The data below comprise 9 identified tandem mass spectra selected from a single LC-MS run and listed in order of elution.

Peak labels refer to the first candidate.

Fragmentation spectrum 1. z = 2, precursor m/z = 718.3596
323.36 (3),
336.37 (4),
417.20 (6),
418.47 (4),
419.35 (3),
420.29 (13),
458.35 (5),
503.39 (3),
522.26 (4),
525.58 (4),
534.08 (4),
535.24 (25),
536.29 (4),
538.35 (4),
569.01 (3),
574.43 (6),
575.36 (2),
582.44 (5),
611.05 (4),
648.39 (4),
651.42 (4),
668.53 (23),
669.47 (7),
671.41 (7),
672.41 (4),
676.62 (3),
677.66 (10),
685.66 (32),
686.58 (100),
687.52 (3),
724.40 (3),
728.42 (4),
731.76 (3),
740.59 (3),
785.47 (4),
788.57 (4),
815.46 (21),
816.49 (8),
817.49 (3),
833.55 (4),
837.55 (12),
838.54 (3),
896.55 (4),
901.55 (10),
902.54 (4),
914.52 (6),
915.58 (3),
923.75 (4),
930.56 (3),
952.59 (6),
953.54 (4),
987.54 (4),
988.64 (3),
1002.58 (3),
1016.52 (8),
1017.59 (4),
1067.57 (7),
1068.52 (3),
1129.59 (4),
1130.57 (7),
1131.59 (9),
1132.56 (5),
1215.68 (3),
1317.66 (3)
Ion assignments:
522.26 → y4
651.42 → y5
901.55 → y7
1016.52 → y8
420.29 → b1
535.24 → b2
648.39 → b3
785.47 → b4
914.52 → b5
417.20 → y3-H2O
896.55 → b5-H2O
1130.57 → b7-H2O
536.29 → b2 isotope
902.54 → y7 isotope
915.58 → b5 isotope
1017.59 → y8 isotope
Suggested sequence: [iTRAQ8plex]-DDLHESM[Oxidation]LR (prob. 0.99)
Chemical formula: C52[13C]7H98N17[15N]O21S; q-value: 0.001; From protein: Dystonin (Dst, A0A8I5ZQD4)

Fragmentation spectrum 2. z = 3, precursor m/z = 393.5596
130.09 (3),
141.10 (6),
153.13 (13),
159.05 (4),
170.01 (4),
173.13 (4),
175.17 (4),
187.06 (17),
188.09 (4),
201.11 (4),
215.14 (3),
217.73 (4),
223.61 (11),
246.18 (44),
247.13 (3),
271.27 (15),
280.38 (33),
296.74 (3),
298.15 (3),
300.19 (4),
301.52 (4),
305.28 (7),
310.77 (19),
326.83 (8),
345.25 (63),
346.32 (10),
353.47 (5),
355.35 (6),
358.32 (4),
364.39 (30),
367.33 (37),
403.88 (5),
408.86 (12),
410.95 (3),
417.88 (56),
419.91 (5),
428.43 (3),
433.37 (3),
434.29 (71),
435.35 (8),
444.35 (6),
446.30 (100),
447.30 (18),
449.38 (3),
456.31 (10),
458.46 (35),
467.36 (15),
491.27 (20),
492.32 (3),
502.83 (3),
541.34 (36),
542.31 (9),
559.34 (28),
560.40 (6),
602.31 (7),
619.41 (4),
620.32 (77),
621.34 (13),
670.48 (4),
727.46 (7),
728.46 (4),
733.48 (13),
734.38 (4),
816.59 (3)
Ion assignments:
175.17 → y1
246.18 → y2
345.25 → y3
173.13 → y3++
446.30 → y4
223.61 → y4++
559.34 → y5
280.38 → y5++
434.29 → b1
491.27 → b2
620.32 → b3
310.77 → b3++
733.48 → b4
367.33 → b4++
417.88 → b5++
467.36 → b6++
502.83 → b7++
271.27 → y5-H2O++
727.46 → y7-H2O
364.39 → y7-H2O++
602.31 → b3-H2O
408.86 → b5-H2O++
458.46 → b6-H2O++
435.35 → b1 isotope
447.30 → y4 isotope
492.32 → b2 isotope
560.40 → y5 isotope
621.34 → b3 isotope
734.38 → b4 isotope
Suggested sequence: [iTRAQ8plex]-EGELTVAR (prob. 0.99)
Chemical formula: C43[13C]7H87N14[15N]O17; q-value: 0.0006; From protein: Lamin B2 (Lmnb2, D3ZLC1)

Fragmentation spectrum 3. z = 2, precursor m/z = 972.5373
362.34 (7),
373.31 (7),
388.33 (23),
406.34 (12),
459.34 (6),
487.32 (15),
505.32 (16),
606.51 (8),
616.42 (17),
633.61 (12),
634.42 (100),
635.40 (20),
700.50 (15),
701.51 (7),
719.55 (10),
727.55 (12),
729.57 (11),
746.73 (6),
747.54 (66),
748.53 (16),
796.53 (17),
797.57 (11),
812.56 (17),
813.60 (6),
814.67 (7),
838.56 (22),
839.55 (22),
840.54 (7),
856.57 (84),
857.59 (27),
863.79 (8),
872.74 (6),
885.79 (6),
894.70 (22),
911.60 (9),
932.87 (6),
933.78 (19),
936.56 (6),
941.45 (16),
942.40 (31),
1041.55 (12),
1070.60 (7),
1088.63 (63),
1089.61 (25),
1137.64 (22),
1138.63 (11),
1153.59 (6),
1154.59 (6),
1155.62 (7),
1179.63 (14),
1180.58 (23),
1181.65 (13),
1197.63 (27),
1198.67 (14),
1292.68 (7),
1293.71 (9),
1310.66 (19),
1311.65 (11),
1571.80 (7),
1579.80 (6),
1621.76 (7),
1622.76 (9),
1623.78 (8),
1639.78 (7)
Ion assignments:
373.31 → y3
727.55 → y6
856.57 → y7
1197.63 → y10
1310.66 → y11
406.34 → b1
505.32 → b2
634.42 → b3
747.54 → b4
1088.63 → b7
1571.80 → b11
838.56 → y7-H2O
839.55 → y7-NH3
1179.63 → y10-H2O
1180.58 → y10-NH3
1292.68 → y11-H2O
1293.71 → y11-NH3
487.32 → b2-H2O
616.42 → b3-H2O
729.57 → b4-H2O
1070.60 → b7-H2O
606.51 → a3
719.55 → a4
635.40 → b3 isotope
748.53 → b4 isotope
840.54 → y7-NH3 isotope
857.59 → y7 isotope
1089.61 → b7 isotope
1181.65 → y10-NH3 isotope
1198.67 → y10 isotope
1311.65 → y11 isotope
Suggested sequence: [iTRAQ8plex]-TVEIPEDEVVRTPR (prob. 0.99)
Chemical formula: C77[13C]7H142N23[15N]O28; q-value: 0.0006; From protein: Protein LYRIC (Mtdh, Q9Z1W6)

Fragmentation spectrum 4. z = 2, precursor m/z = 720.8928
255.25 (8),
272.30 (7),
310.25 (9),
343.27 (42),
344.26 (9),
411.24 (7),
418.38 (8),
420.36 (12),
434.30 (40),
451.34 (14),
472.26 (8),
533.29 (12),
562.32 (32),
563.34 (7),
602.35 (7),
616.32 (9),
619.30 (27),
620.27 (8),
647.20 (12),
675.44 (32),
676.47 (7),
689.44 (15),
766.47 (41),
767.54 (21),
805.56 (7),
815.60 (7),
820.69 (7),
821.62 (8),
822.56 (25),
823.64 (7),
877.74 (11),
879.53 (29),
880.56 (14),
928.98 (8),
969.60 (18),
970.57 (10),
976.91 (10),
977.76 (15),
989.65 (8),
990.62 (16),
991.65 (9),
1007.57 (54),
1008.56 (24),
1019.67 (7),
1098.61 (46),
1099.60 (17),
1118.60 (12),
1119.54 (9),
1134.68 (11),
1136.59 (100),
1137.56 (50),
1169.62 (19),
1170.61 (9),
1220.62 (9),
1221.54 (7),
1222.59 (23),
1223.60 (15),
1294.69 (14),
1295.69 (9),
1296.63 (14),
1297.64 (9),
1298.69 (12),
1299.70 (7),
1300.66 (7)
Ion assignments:
272.30 → y2
343.27 → y3
472.26 → y4
619.30 → y5
310.25 → y5++
766.47 → y6
879.53 → y7
1007.57 → y8
434.30 → b1
562.32 → b2
675.44 → b3
822.56 → b4
969.60 → b5
1098.61 → b6
1169.62 → b7
255.25 → y2-NH3
602.35 → y5-NH3
805.56 → b4-NH3
563.34 → b2 isotope
620.27 → y5 isotope
676.47 → b3 isotope
767.54 → y6 isotope
823.64 → b4 isotope
880.56 → y7 isotope
970.57 → b5 isotope
1008.56 → y8 isotope
1099.60 → b6 isotope
1170.61 → b7 isotope
Suggested sequence: [iTRAQ8plex]-EQLFFEAPR (prob. 0.99)
Chemical formula: C60[13C]7H101N16[15N]O18; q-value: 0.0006

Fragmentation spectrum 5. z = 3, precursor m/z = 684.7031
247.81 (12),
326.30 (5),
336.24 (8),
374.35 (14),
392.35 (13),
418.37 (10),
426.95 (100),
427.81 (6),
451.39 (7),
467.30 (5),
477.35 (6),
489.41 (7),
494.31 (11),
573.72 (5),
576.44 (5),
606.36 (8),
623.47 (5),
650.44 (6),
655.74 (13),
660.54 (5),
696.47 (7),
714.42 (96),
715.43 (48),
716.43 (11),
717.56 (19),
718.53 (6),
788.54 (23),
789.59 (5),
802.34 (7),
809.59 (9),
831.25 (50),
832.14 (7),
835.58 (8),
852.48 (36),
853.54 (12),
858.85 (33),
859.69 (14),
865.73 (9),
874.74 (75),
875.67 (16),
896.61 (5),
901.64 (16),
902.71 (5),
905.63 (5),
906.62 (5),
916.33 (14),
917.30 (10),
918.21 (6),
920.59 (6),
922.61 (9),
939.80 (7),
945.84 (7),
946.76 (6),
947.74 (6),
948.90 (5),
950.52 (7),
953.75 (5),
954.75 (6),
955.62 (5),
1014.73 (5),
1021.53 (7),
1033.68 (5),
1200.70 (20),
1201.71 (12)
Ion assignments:
494.31 → y3
247.81 → y3++
623.47 → y4
852.48 → y7
426.95 → y7++
576.44 → y10++
831.25 → y15++
392.35 → b1
489.41 → b2
717.56 → b4
788.54 → b5
901.64 → b6
1014.73 → b7
1200.70 → b9
939.80 → b15++
477.35 → y3-NH3
606.36 → y4-NH3
835.58 → y7-NH3
950.52 → y8-NH3
1021.53 → y9-NH3
718.53 → b4 isotope
789.59 → b5 isotope
853.54 → y7 isotope
902.71 → b6 isotope
1201.71 → b9 isotope
Suggested sequence: [iTRAQ8plex]-SPLDAIIADGTAEYRR (prob. 0.99)
Chemical formula: C82[13C]7H146N25[15N]O29; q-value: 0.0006; From protein: Phospholipid-transporting ATPase IC (Atp8b1, D4AA47)

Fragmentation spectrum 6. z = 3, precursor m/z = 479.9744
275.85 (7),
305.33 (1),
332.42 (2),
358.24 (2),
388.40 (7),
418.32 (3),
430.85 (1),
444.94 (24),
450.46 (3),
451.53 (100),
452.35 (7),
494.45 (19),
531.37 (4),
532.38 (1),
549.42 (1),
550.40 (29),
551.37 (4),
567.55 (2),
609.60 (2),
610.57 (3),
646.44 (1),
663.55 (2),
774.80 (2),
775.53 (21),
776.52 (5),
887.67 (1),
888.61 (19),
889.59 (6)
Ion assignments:
451.53 → y1
550.40 → y2
275.85 → y2++
663.55 → y3
418.32 → b1
531.37 → b2
775.53 → b4
888.61 → b5
444.94 → b5++
494.45 → b6++
452.35 → y1 isotope
551.37 → y2 isotope
776.52 → b4 isotope
Suggested sequence: [iTRAQ8plex]-LLDELVK[iTRAQ8plex] (prob. 0.99)
Chemical formula: C52[13C]14H116N14[15N]2O18; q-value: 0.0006

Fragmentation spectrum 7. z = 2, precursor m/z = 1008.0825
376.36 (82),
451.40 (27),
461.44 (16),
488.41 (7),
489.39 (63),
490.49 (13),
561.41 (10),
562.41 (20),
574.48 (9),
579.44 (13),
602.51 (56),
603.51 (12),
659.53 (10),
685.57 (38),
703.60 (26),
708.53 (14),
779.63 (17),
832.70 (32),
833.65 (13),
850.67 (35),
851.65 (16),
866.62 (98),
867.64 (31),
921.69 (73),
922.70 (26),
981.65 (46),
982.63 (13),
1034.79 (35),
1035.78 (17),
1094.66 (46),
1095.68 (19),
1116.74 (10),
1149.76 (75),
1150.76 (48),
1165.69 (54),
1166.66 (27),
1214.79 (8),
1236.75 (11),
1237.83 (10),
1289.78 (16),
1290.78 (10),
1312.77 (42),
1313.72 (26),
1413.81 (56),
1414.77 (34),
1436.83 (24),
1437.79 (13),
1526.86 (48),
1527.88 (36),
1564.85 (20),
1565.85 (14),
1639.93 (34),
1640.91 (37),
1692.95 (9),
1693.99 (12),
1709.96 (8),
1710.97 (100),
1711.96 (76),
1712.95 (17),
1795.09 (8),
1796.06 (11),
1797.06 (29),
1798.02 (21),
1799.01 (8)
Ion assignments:
451.40 → y1
579.44 → y2
708.53 → y3
779.63 → y4
866.62 → y5
981.65 → y6
1094.66 → y7
1165.69 → y8
1312.77 → y9
1413.81 → y10
1526.86 → y11
1639.93 → y12
376.36 → b1
489.39 → b2
602.51 → b3
703.60 → b4
850.67 → b5
921.69 → b6
1034.79 → b7
1149.76 → b8
1236.75 → b9
1436.83 → b11
1564.85 → b12
561.41 → y2-H2O
562.41 → y2-NH3
685.57 → b4-H2O
1289.78 → b10-H2O
461.44 → a2
574.48 → a3
490.49 → b2 isotope
603.51 → b3 isotope
851.65 → b5 isotope
867.64 → y5 isotope
922.70 → b6 isotope
982.63 → y6 isotope
1035.78 → b7 isotope
1095.68 → y7 isotope
1150.76 → b8 isotope
1166.66 → y8 isotope
1237.83 → b9 isotope
1290.78 → b10-H2O isotope
1313.72 → y9 isotope
1414.77 → y10 isotope
1437.79 → b11 isotope
1527.88 → y11 isotope
1565.85 → b12 isotope
1640.91 → y12 isotope
Suggested sequence: [iTRAQ8plex]-AILTFALDSAEQK[iTRAQ8plex] (prob. 0.99)
Chemical formula: C77[13C]14H151N21[15N]2O27; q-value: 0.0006

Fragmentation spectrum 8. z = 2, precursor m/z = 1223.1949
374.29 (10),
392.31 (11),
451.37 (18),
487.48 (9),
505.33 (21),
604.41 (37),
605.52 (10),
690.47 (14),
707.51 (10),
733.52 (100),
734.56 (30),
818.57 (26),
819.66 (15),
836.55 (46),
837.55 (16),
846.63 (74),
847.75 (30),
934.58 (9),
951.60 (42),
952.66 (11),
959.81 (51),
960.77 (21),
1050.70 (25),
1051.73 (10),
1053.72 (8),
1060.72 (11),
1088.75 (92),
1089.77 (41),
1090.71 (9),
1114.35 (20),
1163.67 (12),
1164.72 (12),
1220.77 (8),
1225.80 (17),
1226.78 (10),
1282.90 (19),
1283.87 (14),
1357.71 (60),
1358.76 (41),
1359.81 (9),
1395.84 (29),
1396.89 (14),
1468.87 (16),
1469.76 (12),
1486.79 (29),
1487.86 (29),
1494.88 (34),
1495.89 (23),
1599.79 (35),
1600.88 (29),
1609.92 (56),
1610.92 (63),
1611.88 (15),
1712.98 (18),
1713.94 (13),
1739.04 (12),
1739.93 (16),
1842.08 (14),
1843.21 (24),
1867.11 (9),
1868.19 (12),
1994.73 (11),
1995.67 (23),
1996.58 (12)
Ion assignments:
451.37 → y1
707.51 → y3
836.55 → y4
951.60 → y5
1050.70 → y6
1163.67 → y7
1220.77 → y8
1357.71 → y9
1486.79 → y10
1599.79 → y11
1712.98 → y12
1842.08 → y13
392.31 → b1
505.33 → b2
604.41 → b3
733.52 → b4
846.63 → b5
959.81 → b6
1088.75 → b7
1225.80 → b8
1282.90 → b9
1395.84 → b10
1494.88 → b11
1609.92 → b12
1739.04 → b13
1867.11 → b14
690.47 → y3-NH3
1468.87 → y10-H2O
487.48 → b2-H2O
818.57 → a5
1060.72 → a7
605.52 → b3 isotope
734.56 → b4 isotope
837.55 → y4 isotope
847.75 → b5 isotope
952.66 → y5 isotope
960.77 → b6 isotope
1051.73 → y6 isotope
1089.77 → b7 isotope
1226.78 → b8 isotope
1283.87 → b9 isotope
1358.76 → y9 isotope
1396.89 → b10 isotope
1487.86 → y10 isotope
1495.89 → b11 isotope
1600.88 → y11 isotope
1610.92 → b12 isotope
1713.94 → y12 isotope
1868.19 → b14 isotope
Suggested sequence: [iTRAQ8plex]-SLVEIIEHGLVDEQQK[iTRAQ8plex] (prob. 0.99)
Chemical formula: C94[13C]14H181N27[15N]2O34; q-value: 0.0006; From protein: Splicing factor 3B subunit 1 (Sf3b1, G3V7T6)

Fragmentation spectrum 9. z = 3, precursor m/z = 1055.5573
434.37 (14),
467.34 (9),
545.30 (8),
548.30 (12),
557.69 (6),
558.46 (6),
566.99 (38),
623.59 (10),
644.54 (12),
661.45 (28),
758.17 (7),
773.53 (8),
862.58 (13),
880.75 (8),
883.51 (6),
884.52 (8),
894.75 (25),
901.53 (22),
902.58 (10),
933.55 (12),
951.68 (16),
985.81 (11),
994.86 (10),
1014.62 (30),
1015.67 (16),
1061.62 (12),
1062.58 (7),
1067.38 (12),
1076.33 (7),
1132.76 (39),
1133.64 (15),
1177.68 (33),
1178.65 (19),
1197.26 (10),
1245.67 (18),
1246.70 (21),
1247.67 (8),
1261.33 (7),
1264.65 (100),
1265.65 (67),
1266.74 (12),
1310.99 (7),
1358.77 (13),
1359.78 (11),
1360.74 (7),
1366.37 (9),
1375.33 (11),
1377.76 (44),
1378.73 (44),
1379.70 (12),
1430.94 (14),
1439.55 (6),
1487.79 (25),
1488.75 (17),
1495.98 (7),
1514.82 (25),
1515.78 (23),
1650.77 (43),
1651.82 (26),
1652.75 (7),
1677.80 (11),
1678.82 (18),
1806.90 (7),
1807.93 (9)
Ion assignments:
545.30 → y4
644.54 → y5
773.53 → y6
901.53 → y7
1014.62 → y8
1177.68 → y9
1264.65 → y10
1377.76 → y11
1514.82 → y12
758.17 → y12++
1677.80 → y13
1806.90 → y14
434.37 → b1
548.30 → b2
661.45 → b3
862.58 → b5
933.55 → b6
467.34 → b6++
1061.62 → b7
566.99 → b8++
1245.67 → b9
623.59 → b9++
1358.77 → b10
1487.79 → b11
1650.77 → b12
894.75 → b13++
994.86 → b15++
1076.33 → b16++
1132.76 → b17++
1261.33 → b19++
1310.99 → b20++
1375.33 → b21++
1439.55 → b22++
1495.98 → b23++
883.51 → y7-H2O
884.52 → y7-NH3
1246.70 → y10-H2O
1366.37 → y23++ or b21-H2O++
902.58 → y7 isotope
1015.67 → y8 isotope
1062.58 → b7 isotope
1178.65 → y9 isotope
1265.65 → y10 isotope
1378.73 → y11 isotope
1488.75 → b11 isotope
1515.78 → y12 isotope
1651.82 → b12 isotope
1807.93 → y14 isotope
Suggested sequence: [iTRAQ8plex]-ENISNAQALLEYHLSYLQEVEQLR (prob. 0.99)
Chemical formula: C133[13C]7H222N37[15N]O45; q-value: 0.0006

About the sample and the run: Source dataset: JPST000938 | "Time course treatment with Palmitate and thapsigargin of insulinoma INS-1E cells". Sample from Rattus rattus. Recorded for this sample: material: INS-1E insulinoma cells; strain: INS-1E. The sample was digested using trypsin. Recorded with CID fragmentation (instrument: LTQ Orbitrap Velos). Low-resolution MS/MS; allow 0.5 m/z on fragment masses.